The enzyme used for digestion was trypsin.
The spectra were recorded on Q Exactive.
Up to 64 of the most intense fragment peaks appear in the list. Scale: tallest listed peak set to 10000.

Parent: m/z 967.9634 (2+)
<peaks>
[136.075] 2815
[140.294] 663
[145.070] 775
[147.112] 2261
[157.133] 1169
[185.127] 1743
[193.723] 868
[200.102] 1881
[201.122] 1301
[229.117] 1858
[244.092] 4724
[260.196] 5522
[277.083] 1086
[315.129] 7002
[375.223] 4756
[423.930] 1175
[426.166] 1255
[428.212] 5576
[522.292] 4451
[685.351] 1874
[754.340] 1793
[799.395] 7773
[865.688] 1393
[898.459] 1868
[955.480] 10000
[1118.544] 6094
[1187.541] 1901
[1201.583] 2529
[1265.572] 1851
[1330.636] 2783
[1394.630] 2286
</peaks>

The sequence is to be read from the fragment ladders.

The precursor ion at m/z 967.9634 carries charge 2+, so its neutral mass is 1933.912 Da.

y ions read from the C-terminal end; the starting point is water plus a proton (19.018):
y1 147.112: +128.094 = K
y2 260.196: +113.084 = L/I
y3 375.223: +115.027 = D
y4 522.292: +147.069 = F
y5 685.351: +163.059 = Y
y6 799.395: +114.044 = N
y7 898.459: +99.064 = V
y8 955.480: +57.021 = G
y9 1118.544: +163.064 = Y
y10 1265.572: +147.028 = M(+15.99)
y11 1394.630: +129.058 = E
From the last y ion up to MH+: 540.29 = an open gap

Series: b; read from: N-terminus; start: a proton (1.007):
b2 185.127: +184.120 = a gap (could be A + L/I, in either order)
b4 428.212: +243.085 = a gap (could be D + Q, or E + N, or G + W, in either order)

From b 428.212, y 1394.630 and the neutral mass: 113.08 = L/I

What the steps support is (184.120 Da)(243.085 Da)LEM(ox)YGVNYFDLK; they leave the rest open. L = Leu or Ile.

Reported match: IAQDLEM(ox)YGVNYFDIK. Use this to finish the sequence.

184.120: IA, 184.121 by calculation
243.085: QD, 243.086 by calculation
Peptide mass: 1933.913 Da (calculated).

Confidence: very high
Fragment annotation:
147.112: y1
260.196: y2
375.223: y3
522.292: y4
685.351: y5
799.395: y6
898.459: y7
955.480: y8
1118.544: y9
1265.572: y10
1394.630: y11
185.127: b2
428.212: b4
1201.583: y10-CH4SO
157.133: a2
200.102: internal AQ
201.122: internal DL-CO
229.117: internal DL
244.092: internal QD
277.083: internal EM(ox)
315.129: internal AQD
426.166: internal YFD
136.075: immonium Y